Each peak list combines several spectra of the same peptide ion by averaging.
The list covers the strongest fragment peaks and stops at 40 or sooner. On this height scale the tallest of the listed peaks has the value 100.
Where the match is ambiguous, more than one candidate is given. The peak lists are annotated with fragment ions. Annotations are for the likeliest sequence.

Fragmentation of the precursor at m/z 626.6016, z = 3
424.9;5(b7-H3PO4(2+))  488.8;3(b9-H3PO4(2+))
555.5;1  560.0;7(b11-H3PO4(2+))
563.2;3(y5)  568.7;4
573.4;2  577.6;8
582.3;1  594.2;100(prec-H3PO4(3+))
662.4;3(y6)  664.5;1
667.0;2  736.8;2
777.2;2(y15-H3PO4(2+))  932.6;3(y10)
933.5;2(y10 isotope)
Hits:
1. RAS[+79.9663]RS[+79.9663]LDGAAAVDSADR, 0.99
Modified residues: phosphorylation on S3 and phosphorylation on S5
Monoisotopic mass: 1876.7830 Da
Intensity explained: 86%

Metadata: The sample material stems from Plasmodium falciparum. The method of fragmentation was CID. Expect fragment mass errors of up to 0.5 m/z.